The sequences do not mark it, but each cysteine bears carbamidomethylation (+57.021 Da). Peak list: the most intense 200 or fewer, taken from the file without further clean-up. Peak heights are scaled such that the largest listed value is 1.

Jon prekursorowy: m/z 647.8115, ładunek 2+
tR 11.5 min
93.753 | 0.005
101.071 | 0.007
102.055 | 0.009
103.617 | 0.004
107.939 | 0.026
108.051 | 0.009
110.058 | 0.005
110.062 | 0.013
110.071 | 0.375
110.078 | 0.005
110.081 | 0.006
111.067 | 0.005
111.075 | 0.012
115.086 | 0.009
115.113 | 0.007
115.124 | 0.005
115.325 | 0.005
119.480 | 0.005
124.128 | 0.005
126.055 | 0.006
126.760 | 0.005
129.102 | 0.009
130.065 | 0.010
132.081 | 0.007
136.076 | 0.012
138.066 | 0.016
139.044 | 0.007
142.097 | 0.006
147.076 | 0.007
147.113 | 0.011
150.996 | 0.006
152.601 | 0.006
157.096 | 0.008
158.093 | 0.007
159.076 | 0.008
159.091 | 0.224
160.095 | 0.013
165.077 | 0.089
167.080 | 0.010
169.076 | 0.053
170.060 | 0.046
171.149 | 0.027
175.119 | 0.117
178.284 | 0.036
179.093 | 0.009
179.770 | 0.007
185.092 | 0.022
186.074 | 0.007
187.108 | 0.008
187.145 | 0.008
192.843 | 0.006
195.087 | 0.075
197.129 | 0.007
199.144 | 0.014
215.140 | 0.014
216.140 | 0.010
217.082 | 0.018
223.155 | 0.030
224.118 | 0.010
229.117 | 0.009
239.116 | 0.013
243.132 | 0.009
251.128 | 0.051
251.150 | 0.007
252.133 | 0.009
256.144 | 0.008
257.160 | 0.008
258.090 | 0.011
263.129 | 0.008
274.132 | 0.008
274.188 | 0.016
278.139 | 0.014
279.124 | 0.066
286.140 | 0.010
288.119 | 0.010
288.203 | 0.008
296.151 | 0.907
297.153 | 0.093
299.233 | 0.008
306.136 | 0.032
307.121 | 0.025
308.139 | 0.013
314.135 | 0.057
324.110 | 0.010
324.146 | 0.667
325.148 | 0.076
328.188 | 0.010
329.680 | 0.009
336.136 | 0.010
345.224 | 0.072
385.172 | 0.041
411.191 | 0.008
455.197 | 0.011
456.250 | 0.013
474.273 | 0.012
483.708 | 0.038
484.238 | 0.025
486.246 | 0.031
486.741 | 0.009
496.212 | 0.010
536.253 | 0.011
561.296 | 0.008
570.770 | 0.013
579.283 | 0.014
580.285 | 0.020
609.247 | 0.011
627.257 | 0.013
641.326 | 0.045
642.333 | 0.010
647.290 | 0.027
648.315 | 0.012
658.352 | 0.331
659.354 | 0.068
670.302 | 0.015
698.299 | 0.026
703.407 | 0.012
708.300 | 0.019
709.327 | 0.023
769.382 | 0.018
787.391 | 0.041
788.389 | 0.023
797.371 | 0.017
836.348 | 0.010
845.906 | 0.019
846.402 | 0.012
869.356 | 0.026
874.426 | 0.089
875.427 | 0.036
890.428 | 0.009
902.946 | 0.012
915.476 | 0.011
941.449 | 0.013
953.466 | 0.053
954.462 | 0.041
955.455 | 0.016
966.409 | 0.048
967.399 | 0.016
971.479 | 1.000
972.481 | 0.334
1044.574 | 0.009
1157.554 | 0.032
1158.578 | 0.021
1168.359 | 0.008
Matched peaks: 175.119: y1 +R, 274.188: y2 +V, 345.224: y3 +A, 561.296: y5 +SE, 658.352: y6 +P, 329.680: y6++, 787.391: y7 +E, 874.426: y8 +S, 971.479: y9 +P, 486.246: y9++, 1157.554: y10 +W, 579.283: y10++, 324.146: b2 +HW, 158.093: y1-NH3, 257.160: y2-NH3, 641.326: y6-NH3, 769.382: y7-H2O, 953.466: y9-H2O, 570.770: y10-NH3++, 306.136: b2-H2O, 296.151: a2, 157.096: internal PS-CO, 167.080: internal PS-H2O, 185.092: internal PS, 217.082: internal SE, 288.119: internal SEA, 314.135: internal PSE, 385.172: internal PSEA, 484.238: internal PSEAV, 102.055: imm(E), 110.071: imm(H), 159.091: imm(W), 160.095: imm(W) M+1, 297.153: a2 M+1, 325.148: b2 M+1, 642.333: y6-NH3 M+1, 659.354: y6 M+1, 788.389: y7 M+1, 875.427: y8 M+1, 954.462: y9-H2O M+1, 972.481: y9 M+1
First choice: HWPSEPSEAVR [99%]
Chemical formula: C57H83N17O18; Calculated mass: 1293.6102 Da; Source protein: Dystroglycan 1 (DAG1, Q14118); Organism: Homo sapiens; Stretches of unproven order: S7-E8

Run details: The sample was taken from Homo sapiens. Recorded for this sample: material: conditioned medium; strain: leader subpopulation. The protein sample was treated with trypsin for digestion. The peptide ions were fragmented by HCD; the mass spectrometer was Thermo Orbitrap Fusion Lumos Tribrid.